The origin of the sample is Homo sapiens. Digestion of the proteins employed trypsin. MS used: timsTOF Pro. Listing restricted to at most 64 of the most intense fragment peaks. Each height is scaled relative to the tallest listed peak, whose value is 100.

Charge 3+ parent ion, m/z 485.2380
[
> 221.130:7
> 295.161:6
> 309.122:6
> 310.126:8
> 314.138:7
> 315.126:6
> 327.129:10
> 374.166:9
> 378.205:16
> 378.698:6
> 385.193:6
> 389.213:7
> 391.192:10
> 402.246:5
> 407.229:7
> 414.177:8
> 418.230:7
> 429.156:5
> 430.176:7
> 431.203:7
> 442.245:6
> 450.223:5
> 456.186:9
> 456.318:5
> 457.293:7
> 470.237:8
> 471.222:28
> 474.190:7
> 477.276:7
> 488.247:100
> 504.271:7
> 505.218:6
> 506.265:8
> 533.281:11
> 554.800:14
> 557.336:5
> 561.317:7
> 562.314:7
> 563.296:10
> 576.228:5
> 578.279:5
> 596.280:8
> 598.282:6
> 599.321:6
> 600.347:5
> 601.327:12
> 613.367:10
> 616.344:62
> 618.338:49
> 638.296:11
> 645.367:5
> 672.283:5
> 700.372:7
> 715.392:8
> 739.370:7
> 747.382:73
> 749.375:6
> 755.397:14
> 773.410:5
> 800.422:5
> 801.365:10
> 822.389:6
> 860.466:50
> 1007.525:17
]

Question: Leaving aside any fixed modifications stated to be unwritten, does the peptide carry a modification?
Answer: Yes, namely propionamide on C1.

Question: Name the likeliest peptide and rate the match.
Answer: {"C(pam)GNTFLMKPSER": "99%"}

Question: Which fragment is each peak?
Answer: 391.192 (y3), 488.247 (y4), 616.344 (y5), 747.382 (y6), 860.466 (y7), 1007.525 (y8), 504.271 (y8++), 554.800 (y9++), 374.166 (y3-NH3), 470.237 (y4-H2O), 471.222 (y4-NH3), 599.321 (y5-NH3), 429.156 (b4-H2O), 576.228 (b5-H2O)

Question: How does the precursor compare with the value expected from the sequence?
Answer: From the calculated m/z, 485.2357, an error of +4.7 ppm follows.

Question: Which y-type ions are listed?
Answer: y3, y4, y5, y6, y7, y8 and y9.

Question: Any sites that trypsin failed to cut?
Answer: Missed cleavages: none.